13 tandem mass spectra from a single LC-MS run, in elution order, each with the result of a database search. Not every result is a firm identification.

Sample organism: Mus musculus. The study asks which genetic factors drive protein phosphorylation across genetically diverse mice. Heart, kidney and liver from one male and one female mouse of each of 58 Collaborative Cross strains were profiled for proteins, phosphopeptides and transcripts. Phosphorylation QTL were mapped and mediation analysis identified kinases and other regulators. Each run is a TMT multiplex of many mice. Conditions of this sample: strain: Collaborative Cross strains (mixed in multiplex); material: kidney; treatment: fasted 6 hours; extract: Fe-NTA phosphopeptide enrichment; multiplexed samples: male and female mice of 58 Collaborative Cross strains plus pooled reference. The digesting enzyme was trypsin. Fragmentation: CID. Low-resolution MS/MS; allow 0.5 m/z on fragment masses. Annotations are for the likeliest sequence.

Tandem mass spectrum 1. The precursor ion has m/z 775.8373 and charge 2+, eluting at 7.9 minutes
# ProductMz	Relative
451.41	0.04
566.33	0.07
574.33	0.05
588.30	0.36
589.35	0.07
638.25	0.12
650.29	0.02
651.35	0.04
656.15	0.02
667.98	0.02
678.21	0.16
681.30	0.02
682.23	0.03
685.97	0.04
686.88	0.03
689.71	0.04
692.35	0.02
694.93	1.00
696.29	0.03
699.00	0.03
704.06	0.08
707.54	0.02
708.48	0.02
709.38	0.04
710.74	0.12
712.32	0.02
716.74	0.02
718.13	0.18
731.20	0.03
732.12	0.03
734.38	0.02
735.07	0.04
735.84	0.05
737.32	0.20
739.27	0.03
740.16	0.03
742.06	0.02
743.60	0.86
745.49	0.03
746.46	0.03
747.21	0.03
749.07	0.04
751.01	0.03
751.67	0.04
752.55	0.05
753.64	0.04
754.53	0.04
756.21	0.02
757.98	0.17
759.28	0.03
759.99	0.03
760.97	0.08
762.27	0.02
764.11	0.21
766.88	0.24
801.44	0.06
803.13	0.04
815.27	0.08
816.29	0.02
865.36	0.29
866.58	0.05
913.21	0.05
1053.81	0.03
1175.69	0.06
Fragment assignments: 588.30 y_5 | 913.21 y_8 +TGS[+79.9663] | 638.25 b_3 +[+304.2071]-M[+15.9949]AD | 739.27 b_4 +T | 737.32 y_6-H2O | 815.27 y_8-H3PO4 | 865.36 b_6-H3PO4 | 766.88 precursor-H2O^2 | 589.35 y_5 iso1 | 816.29 y_8-H3PO4 iso1
Putative peptide: [+304.2071]-M[+15.9949]ADTGS[+79.9663]PGMQR
Reliability: 0.85
Alternative assignments: another sequence or form (0.15)

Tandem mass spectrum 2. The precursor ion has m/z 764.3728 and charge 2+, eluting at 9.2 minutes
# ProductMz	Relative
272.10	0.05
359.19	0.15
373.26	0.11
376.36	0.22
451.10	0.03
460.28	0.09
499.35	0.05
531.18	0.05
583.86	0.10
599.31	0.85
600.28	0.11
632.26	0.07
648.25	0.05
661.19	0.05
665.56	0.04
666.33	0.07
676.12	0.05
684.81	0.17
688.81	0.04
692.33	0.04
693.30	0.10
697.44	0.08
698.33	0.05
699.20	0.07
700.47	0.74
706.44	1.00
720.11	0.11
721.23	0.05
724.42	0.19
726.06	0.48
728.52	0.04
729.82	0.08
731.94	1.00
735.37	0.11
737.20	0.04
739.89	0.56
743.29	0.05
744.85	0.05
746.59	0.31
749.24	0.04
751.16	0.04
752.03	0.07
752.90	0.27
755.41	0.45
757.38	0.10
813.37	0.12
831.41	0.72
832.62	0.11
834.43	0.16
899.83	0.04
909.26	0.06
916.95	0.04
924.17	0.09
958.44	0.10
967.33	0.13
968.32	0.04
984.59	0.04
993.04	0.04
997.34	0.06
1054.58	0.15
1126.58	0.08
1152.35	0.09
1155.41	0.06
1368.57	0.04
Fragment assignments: 373.26 y_3 +PTR | 599.31 y_5 +PE | 700.47 y_6 +T | 1152.35 y_10 | 376.36 b_1 +[+304.2071]-A | 1155.41 b_8 | 1054.58 y_10-H3PO4 | 831.41 b_6-H3PO4 | 755.41 precursor-H2O^2 | 600.28 y_5 iso1
Putative peptide: [+304.2071]-APSTS[+79.9663]TPEPTR
Reliability: 0.70
Alternative assignments: [+304.2071]-APSTST[+79.9663]PEPTR (0.20)

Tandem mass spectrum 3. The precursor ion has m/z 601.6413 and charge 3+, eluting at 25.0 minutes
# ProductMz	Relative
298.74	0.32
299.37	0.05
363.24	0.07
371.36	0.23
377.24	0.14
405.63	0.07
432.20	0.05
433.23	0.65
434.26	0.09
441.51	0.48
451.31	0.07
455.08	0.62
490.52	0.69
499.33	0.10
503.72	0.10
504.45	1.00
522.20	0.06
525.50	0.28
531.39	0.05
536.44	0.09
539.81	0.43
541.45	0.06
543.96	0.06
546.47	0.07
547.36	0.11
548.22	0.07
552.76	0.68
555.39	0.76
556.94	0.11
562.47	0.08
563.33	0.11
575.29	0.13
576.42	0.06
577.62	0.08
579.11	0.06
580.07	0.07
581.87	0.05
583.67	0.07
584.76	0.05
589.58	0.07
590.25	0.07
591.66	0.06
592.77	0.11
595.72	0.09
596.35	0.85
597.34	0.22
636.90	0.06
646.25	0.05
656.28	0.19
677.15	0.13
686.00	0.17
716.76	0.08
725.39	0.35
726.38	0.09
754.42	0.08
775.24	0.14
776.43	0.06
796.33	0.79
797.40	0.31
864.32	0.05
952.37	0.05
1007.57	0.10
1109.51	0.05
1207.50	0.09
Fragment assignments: 371.36 y_3 +PVR | 499.33 y_5 +GA | 596.35 y_6 +P | 298.74 y_6^2 | 725.39 y_7 +E | 363.24 y_7^2 | 796.33 y_8 +A | 952.37 y_10 +GV | 525.50 y_11^2 +P | 686.00 y_14^2 +PGS[+79.9663] | 433.23 b_1 +[+304.2071]-Q | 754.42 b_4 +PGS[+79.9663] | 1007.57 b_7 +PGV | 504.45 b_7^2 | 539.81 b_8^2 +A | 1207.50 b_9 +E | 636.90 y_14-H3PO4^2 | 656.28 b_4-H3PO4 | 1109.51 b_9-H3PO4 | 555.39 b_9-H3PO4^2 | 716.76 b_12^2 or b_13-H3PO4^2 | 434.26 b_1 iso1 | 597.34 y_6 iso1 | 797.40 y_8 iso1
Putative peptide: [+304.2071]-QPGS[+79.9663]PGVAEPGAPVR
Reliability: 0.99

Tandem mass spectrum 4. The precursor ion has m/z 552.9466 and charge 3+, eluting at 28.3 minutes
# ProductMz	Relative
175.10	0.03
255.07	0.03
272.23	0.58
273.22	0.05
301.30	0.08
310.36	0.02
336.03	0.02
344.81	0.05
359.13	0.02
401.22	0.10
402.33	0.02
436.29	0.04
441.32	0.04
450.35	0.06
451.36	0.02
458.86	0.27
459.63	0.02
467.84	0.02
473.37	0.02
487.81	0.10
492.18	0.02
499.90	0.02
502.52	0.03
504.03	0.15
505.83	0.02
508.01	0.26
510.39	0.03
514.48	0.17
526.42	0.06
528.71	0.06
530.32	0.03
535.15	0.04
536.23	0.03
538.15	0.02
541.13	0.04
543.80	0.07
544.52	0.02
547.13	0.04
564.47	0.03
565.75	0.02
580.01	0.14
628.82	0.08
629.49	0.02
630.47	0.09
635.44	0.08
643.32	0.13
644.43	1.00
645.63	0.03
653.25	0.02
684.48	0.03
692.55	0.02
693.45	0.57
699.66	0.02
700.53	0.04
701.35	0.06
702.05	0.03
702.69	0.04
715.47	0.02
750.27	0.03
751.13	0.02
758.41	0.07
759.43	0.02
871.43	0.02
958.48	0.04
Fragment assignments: 175.10 y_1 +R | 272.23 y_2 +P | 401.22 y_3 +E | 530.32 y_4 +E | 643.32 y_5 +L | 758.41 y_6 +D | 871.43 y_7 +L | 436.29 y_7^2 | 958.48 y_8 +S | 450.35 b_5^2 | 508.01 b_6^2 +D | 564.47 b_7^2 +L | 628.82 b_8^2 +E | 693.45 b_9^2 +E | 301.30 b_3-H3PO4^2 | 344.81 b_4-H3PO4^2 | 458.86 b_6-H3PO4^2 | 580.01 b_8-H3PO4^2 | 644.43 b_9-H3PO4^2 | 514.48 y_9-H3PO4^2 or b_2-H2O | 402.33 y_3 iso1 | 759.43 y_6 iso1
Putative peptide: [+304.2071]-RAS[+79.9663]SLDLEEPR
Reliability: 0.85
Alternative assignments: [+304.2071]-RASS[+79.9663]LDLEEPR (0.15)

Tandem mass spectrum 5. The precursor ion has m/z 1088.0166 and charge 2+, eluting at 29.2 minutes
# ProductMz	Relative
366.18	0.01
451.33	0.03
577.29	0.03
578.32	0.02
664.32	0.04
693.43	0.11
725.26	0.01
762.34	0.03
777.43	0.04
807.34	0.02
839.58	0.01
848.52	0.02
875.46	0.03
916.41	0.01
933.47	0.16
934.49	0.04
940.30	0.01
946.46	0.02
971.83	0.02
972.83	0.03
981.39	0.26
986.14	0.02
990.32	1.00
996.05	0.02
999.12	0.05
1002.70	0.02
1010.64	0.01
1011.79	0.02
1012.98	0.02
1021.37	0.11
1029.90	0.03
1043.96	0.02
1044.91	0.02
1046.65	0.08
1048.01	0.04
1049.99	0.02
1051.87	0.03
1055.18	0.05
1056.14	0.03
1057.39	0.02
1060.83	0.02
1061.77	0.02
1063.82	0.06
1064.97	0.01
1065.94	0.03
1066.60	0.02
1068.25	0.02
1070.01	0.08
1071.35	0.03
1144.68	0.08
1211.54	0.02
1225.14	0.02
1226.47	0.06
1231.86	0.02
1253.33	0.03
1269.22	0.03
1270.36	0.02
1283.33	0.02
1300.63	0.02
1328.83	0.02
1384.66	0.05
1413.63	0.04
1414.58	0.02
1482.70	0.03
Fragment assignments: 762.34 y_4 | 875.46 y_5 +L | 946.46 y_6 +A | 1144.68 y_8 +PT | 693.43 b_4 | 1300.63 b_10 | 1413.63 b_11 +L | 577.29 y_3-H3PO4 | 664.32 y_4-H3PO4 | 777.43 y_5-H3PO4 | 848.52 y_6-H3PO4 | 1046.65 y_8-H3PO4 | 1384.66 y_11-H3PO4 | 933.47 b_7-H3PO4 | 1211.54 b_9-H2O | 934.49 b_7-H3PO4 iso1 | 1414.58 b_11 iso1
Putative peptide: [+304.2071]-SSVDNGS[+79.9663]PTALSGS[+79.9663]K[+304.2071]
Reliability: 0.70
Alternative assignments: [+304.2071]-SSVDNGS[+79.9663]PTALS[+79.9663]GSK[+304.2071] (0.25)

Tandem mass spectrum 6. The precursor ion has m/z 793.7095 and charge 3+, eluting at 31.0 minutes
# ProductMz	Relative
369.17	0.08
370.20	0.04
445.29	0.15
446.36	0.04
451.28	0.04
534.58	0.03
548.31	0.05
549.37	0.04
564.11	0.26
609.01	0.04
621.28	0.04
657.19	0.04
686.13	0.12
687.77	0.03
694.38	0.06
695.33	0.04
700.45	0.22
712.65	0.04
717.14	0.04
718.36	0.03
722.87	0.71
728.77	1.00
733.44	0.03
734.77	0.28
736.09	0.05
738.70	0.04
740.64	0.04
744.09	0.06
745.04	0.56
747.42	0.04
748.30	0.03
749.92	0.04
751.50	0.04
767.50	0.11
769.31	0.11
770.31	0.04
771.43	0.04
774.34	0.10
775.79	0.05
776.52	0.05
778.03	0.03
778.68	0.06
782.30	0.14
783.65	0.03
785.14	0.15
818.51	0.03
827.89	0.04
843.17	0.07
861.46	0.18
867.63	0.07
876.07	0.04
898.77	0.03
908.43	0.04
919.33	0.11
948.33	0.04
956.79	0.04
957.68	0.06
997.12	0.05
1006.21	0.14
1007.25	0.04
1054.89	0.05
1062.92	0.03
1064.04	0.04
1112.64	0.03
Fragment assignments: 369.17 y_3 +PPR | 694.38 y_6 +PEV | 564.11 y_7^2 +K[+304.2071] | 686.13 y_9^2 +ED | 919.33 y_13^2 | 1006.21 b_12^2 | 778.03 y_11-H3PO4^2 | 861.46 y_12-H2O^2 | 445.29 b_2-H3PO4 | 734.77 y_10-H2O^2 or y_10-NH3^2 | 446.36 b_2-H3PO4 iso1
Putative peptide: [+304.2071]-AS[+79.9663]PSS[+79.9663]DEDK[+304.2071]PEVPPR
Reliability: 0.65
Alternative assignments: [+304.2071]-AS[+79.9663]PS[+79.9663]SDEDK[+304.2071]PEVPPR (0.20); [+304.2071]-ASPS[+79.9663]S[+79.9663]DEDK[+304.2071]PEVPPR (0.10)

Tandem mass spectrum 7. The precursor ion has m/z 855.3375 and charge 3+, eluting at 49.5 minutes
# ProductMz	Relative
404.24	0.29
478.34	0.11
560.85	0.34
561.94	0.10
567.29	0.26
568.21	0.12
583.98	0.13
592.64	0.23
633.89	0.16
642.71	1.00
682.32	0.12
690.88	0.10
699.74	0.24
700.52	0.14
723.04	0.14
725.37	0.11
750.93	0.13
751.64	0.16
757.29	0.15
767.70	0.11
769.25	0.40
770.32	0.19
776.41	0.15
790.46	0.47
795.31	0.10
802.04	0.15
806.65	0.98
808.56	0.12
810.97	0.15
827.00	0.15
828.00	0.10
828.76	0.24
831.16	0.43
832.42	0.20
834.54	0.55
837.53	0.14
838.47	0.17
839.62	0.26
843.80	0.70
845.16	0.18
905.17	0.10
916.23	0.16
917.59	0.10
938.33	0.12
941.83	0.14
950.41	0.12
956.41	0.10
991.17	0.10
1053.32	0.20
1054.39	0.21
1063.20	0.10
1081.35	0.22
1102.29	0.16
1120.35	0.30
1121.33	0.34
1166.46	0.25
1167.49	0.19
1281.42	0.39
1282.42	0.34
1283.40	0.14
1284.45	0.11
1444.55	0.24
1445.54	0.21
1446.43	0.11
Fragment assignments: 404.24 y_4 | 567.29 y_5 +Y | 682.32 y_6 +D | 769.25 y_7 +S | 916.23 y_8 +M[+15.9949] | 1120.35 y_10 +GM[+15.9949] | 560.85 y_10^2 | 642.71 y_11^2 +Y | 699.74 y_12^2 +D | 938.33 b_5 | 1053.32 b_6 +D | 1166.46 b_7 +L | 1281.42 b_8 +D | 1444.55 b_9 +Y | 723.04 b_9^2 | 941.83 b_13^2 | 1081.35 b_15^2 +DY | 690.88 y_12-H2O^2 | 725.37 b_4-H3PO4 | 950.41 b_14-H3PO4^2 | 795.31 a_4 | 568.21 y_5 iso1 | 770.32 y_7 iso1 | 1167.49 b_7 iso1 | 1282.42 b_8 iso1 | 1445.54 b_9 iso1
Putative peptide: [+304.2071]-S[+79.9663]MGYDDLDYGM[+15.9949]M[+15.9949]SDYGTAR
Reliability: 0.95
Alternative assignments: [+304.2071]-SMGY[+79.9663]DDLDYGM[+15.9949]M[+15.9949]SDYGTAR (0.05)

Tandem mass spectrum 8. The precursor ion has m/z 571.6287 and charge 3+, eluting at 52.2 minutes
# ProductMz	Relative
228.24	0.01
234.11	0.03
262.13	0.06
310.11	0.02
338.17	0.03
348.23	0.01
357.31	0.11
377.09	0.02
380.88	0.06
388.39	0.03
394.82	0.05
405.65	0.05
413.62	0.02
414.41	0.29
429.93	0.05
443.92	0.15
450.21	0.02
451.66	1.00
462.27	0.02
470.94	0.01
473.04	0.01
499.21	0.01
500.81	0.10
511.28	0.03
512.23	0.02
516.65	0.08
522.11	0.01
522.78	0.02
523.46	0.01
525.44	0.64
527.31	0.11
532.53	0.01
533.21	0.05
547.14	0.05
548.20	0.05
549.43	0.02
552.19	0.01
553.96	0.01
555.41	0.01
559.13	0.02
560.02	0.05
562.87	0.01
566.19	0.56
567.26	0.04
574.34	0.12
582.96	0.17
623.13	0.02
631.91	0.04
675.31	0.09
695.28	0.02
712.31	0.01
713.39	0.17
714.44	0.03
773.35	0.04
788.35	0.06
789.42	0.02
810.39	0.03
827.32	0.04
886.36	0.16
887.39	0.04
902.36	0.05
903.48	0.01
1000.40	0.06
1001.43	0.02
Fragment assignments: 713.39 y_3 +FDK[+304.2071] | 357.31 y_3^2 | 827.32 y_4 +N | 414.41 y_4^2 | 773.35 b_4 | 886.36 b_5 +I | 443.92 b_5^2 | 1000.40 b_6 +N | 500.81 b_6^2 | 574.34 b_7^2 +F | 631.91 b_8^2 +D | 548.20 y_2-H2O | 695.28 y_3-H2O | 810.39 y_4-NH3 | 675.31 b_4-H3PO4 | 338.17 b_4-H3PO4^2 | 788.35 b_5-H3PO4 | 394.82 b_5-H3PO4^2 | 902.36 b_6-H3PO4 | 451.66 b_6-H3PO4^2 | 525.44 b_7-H3PO4^2 | 582.96 b_8-H3PO4^2 | 714.44 y_3 iso1 | 789.42 b_5-H3PO4 iso1 | 887.39 b_5 iso1 | 903.48 b_6-H3PO4 iso1 | 1001.43 b_6 iso1
Putative peptide: [+304.2071]-T[+79.9663]ASEINFDK[+304.2071]
Reliability: 0.50
Alternative assignments: [+304.2071]-TAS[+79.9663]EINFDK[+304.2071] (0.50)

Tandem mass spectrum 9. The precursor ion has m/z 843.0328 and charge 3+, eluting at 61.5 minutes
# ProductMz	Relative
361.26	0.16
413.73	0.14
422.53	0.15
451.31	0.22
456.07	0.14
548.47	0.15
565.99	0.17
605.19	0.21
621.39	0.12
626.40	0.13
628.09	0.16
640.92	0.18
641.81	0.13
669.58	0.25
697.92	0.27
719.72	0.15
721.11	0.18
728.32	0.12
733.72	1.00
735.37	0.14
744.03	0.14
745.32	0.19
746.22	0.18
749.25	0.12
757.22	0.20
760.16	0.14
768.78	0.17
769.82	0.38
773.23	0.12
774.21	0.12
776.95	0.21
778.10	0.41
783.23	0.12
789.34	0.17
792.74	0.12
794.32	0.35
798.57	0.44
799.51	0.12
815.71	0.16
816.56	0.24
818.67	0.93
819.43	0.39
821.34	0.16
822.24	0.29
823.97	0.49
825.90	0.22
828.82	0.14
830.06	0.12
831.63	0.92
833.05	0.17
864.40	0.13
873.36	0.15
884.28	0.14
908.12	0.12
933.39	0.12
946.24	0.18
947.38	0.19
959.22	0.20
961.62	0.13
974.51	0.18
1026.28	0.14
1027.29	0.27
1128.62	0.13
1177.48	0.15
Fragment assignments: 361.26 y_2 +WR | 640.92 b_7^2 | 669.58 b_8^2 +G | 697.92 b_9^2 +G | 733.72 b_10^2 +A | 776.95 b_11^2 or y_13-H2O^2
Putative peptide: [+304.2071]-WHESIYC[+57.0215]GGASSS[+79.9663]TC[+57.0215]VWR
Reliability: 0.50
Alternative assignments: [+304.2071]-WHESIYC[+57.0215]GGASS[+79.9663]STC[+57.0215]VWR (0.30); [+304.2071]-WHESIYC[+57.0215]GGASSST[+79.9663]C[+57.0215]VWR (0.10); [+304.2071]-WHESIYC[+57.0215]GGAS[+79.9663]SSTC[+57.0215]VWR (0.05)

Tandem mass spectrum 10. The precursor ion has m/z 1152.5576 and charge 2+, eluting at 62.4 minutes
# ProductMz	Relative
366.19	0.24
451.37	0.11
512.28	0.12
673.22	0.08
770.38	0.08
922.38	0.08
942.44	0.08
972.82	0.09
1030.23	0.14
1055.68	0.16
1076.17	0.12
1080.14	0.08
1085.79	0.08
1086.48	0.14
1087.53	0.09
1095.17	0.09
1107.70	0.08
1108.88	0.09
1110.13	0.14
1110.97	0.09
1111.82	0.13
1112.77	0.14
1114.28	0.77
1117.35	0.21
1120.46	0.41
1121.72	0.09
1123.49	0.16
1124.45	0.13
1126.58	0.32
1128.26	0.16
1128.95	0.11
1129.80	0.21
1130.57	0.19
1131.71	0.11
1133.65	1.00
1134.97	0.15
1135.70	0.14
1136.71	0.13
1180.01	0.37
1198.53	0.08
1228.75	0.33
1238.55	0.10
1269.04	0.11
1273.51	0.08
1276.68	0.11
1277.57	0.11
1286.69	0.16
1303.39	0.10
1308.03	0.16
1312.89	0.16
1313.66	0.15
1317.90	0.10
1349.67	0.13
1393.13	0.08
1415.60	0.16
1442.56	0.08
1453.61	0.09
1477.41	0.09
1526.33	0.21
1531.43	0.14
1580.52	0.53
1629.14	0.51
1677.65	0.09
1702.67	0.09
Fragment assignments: 451.37 y_1 +K[+304.2071] | 942.44 y_6 | 1086.48 y_8 +GS | 1120.46 b_8-H3PO4 | 770.38 b_13-H3PO4^2 | 1087.53 y_8 iso1
Putative peptide: [+304.2071]-S[+79.9663]LASFEAQGSGMSSEK[+304.2071]
Reliability: 0.35
Alternative assignments: [+304.2071]-SLAS[+79.9663]FEAQGSGMSSEK[+304.2071] (0.15); [+304.2071]-SLASFEAQGS[+79.9663]GMSSEK[+304.2071] (0.05); another sequence or form (0.45)

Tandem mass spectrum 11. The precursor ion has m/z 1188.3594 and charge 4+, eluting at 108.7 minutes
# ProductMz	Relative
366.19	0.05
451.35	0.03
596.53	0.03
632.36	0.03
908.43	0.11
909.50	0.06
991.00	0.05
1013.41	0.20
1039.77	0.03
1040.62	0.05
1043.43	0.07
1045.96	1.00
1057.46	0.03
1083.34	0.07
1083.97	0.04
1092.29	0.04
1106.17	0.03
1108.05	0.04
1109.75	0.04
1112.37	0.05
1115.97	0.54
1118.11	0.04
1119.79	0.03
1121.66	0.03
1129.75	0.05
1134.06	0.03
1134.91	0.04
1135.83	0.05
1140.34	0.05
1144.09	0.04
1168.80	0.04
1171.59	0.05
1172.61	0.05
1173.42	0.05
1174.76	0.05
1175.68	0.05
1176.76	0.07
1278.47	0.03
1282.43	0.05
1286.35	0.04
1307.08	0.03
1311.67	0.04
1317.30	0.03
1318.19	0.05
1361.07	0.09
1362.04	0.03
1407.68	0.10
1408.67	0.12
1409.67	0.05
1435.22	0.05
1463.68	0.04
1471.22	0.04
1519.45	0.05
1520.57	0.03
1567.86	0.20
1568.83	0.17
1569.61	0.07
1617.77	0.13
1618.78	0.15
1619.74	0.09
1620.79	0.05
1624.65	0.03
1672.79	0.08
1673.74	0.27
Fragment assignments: 451.35 y_1 +K[+304.2071] | 1672.79 y_28^2 | 632.36 b_4 | 908.43 b_6 +FE | 1278.47 b_10 | 1407.68 b_11 +E | 1617.77 b_13 +PL | 909.50 b_6 iso1
Putative peptide: [+304.2071]-ANAAFEPDASEPLPPPPSPEDEEPPRPIVLSTQS[+79.9663]PAALK[+304.2071]
Reliability: 0.40
Alternative assignments: [+304.2071]-ANAAFEPDASEPLPPPPS[+79.9663]PEDEEPPRPIVLSTQSPAALK[+304.2071] (0.35); [+304.2071]-ANAAFEPDASEPLPPPPSPEDEEPPRPIVLS[+79.9663]TQSPAALK[+304.2071] (0.10); another sequence or form (0.15)

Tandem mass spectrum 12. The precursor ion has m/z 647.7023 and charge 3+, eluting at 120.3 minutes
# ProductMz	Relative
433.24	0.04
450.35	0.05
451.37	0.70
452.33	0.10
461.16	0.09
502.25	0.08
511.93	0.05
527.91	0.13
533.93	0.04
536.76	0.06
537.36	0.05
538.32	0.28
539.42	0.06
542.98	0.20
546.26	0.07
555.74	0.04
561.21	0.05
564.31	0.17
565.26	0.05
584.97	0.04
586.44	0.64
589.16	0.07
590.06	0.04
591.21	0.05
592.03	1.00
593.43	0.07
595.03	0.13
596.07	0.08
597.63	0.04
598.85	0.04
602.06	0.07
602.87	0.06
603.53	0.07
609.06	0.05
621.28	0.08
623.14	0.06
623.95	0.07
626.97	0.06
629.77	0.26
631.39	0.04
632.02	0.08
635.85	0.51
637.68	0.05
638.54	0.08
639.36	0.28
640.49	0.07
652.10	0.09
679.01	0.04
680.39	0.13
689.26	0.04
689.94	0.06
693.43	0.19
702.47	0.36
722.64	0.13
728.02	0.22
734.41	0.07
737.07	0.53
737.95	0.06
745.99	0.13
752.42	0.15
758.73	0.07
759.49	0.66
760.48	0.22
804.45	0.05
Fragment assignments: 451.37 y_1 +K[+304.2071] | 538.32 y_2 +S | 639.36 y_3 +T | 752.42 y_4 +L | 652.10 b_9^2 | 702.47 b_10^2 +T | 804.45 b_5-H3PO4 | 586.44 b_8-H2O^2 | 693.43 b_10-H2O^2 | 539.42 y_2 iso1 | 640.49 y_3 iso1
Putative peptide: [+304.2071]-FLAS[+79.9663]VSTVLTSK[+304.2071]
Reliability: 0.30
Alternative assignments: [+304.2071]-FIAS[+79.9663]VSTVLTSK[+304.2071] (0.30); [+304.2071]-FLASVS[+79.9663]TVLTSK[+304.2071] (0.25); [+304.2071]-FLASVST[+79.9663]VLTSK[+304.2071] (0.10)

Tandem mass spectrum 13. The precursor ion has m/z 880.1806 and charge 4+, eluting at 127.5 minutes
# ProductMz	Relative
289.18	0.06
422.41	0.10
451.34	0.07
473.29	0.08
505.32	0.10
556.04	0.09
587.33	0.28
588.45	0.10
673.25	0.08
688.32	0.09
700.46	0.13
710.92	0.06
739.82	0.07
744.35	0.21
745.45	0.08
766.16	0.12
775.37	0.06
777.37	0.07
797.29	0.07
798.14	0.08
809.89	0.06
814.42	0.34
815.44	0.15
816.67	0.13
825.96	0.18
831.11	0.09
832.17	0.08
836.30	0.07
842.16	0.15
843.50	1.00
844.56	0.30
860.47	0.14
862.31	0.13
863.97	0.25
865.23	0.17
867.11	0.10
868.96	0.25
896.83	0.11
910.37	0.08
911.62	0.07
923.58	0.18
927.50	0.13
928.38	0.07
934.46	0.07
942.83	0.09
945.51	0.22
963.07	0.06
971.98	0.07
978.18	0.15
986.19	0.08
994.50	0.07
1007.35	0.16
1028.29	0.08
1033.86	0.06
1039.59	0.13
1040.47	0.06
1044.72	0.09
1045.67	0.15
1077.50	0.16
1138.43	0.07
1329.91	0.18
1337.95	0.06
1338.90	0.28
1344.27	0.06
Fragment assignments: 289.18 y_2 +NR | 473.29 y_4 +AI | 587.33 y_5 +N | 700.46 y_6 +L | 814.42 y_7 +N | 927.50 y_8 +L | 994.50 y_18^2 | 1337.95 y_24^2 | 505.32 b_2 +[+304.2071]-TV | 673.25 b_4 +PA | 744.35 b_5 +A | 843.50 b_6 +V | 422.41 b_6^2 | 945.51 y_18-H3PO4^2 | 1338.90 y_25-H3PO4^2 | 588.45 y_5 iso1 | 745.45 b_5 iso1 | 815.44 y_7 iso1 | 844.56 b_6 iso1 | 928.38 y_8 iso1
Putative peptide: [+304.2071]-TVPAAVPGIC[+57.0215]FLSGGM[+15.9949]S[+79.9663]EEDATLNLNAINR
Reliability: 0.55
Alternative assignments: [+304.2071]-TVPAAVPGIC[+57.0215]FLS[+79.9663]GGM[+15.9949]SEEDATLNLNAINR (0.25); [+304.2071]-TVPAAVPGIC[+57.0215]FLSGGM[+15.9949]SEEDAT[+79.9663]LNLNAINR (0.10)